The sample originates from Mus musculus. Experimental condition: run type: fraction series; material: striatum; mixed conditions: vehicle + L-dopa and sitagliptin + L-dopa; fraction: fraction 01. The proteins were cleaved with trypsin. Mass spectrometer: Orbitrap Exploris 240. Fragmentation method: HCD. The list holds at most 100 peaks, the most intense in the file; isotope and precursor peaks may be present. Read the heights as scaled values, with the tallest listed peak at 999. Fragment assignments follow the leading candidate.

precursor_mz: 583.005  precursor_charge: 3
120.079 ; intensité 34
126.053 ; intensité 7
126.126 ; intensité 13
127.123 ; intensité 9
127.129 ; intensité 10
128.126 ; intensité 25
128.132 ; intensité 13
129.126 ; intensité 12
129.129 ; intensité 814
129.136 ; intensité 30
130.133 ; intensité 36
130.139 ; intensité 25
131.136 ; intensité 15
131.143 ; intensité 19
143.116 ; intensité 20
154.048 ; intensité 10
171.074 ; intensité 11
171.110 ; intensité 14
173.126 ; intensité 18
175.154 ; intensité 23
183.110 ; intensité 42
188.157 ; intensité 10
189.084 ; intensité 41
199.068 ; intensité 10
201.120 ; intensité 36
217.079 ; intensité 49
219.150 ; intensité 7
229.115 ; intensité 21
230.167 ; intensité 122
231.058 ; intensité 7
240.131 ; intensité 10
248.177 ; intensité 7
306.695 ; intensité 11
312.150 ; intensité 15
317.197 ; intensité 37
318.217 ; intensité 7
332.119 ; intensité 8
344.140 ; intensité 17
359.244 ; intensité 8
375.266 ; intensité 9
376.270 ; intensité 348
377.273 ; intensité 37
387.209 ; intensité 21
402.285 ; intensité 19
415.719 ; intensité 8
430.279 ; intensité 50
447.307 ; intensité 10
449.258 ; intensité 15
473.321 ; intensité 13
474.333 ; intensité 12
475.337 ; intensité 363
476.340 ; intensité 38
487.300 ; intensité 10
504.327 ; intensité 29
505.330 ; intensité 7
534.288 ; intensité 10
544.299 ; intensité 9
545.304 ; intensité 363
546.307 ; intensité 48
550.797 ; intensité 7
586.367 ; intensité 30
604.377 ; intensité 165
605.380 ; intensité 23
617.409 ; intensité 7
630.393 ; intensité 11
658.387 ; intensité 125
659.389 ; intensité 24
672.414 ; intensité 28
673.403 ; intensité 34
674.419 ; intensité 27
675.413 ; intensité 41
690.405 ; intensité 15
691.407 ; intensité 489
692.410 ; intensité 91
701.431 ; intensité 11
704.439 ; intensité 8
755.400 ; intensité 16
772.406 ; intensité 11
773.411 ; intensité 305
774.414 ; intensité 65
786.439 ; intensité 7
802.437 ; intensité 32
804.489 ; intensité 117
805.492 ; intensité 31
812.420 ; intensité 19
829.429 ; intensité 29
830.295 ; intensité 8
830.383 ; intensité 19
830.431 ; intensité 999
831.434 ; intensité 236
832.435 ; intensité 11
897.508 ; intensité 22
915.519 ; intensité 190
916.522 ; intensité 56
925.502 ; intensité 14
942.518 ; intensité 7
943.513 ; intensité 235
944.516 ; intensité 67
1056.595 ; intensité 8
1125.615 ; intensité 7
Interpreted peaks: 376.270 (y1 +K(tmt)), 475.337 (y2 +V), 604.377 (y3 +E), 691.407 (y4 +S), 804.489 (y5 +I), 317.197 (b1 +(tmt)-S), 430.279 (b2 +L), 545.304 (b3 +D), 658.387 (b4 +L), 773.411 (b5 +D), 830.431 (b6 +G), 943.513 (b7 +I), 1056.595 (b8 +I), 359.244 (y1-NH3), 586.367 (y3-H2O), 673.403 (y4-H2O), 755.400 (b5-H2O), 812.420 (b6-H2O), 925.502 (b7-H2O), 1125.615 (b9-H2O), 402.285 (a2), 630.393 (a4), 802.437 (a6), 915.519 (a7), 143.116 (int. GI-CO), 171.110 (int. GI), 173.126 (int. IS-CO), 183.110 (int. IS-H2O), 189.084 (int. SE-CO), 199.068 (int. SE-H2O), 201.120 (int. IS), 217.079 (int. SE), 229.115 (int. LD), 344.140 (int. DLD), 230.167 (tag ion), 126.126 (tag reporter), 127.123 (tag reporter), 127.129 (tag reporter), 128.126 (tag reporter), 128.132 (tag reporter), 129.126 (tag reporter), 129.129 (tag reporter), 129.136 (tag reporter), 130.133 (tag reporter), 130.139 (tag reporter), 131.136 (tag reporter), 131.143 (tag reporter), 377.273 (y1 isotope), 476.340 (y2 isotope), 546.307 (b3 isotope), 605.380 (y3 isotope), 659.389 (b4 isotope), 692.410 (y4 isotope), 774.414 (b5 isotope), 805.492 (y5 isotope), 831.434 (b6 isotope), 832.435 (b6 2nd isotope), 916.522 (a7 isotope), 944.516 (b7 isotope)
Likeliest peptide: (tmt)-SLDLDGIISEVK(tmt) [firm]
PTMs: a TMT 6/10/11-plex tag on the N-terminus and a TMT 6/10/11-plex tag on K12
Matched intensity: 92%
Bond coverage: 11 of 11
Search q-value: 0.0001
Organism: Mus musculus
Residues whose order the peaks leave open: none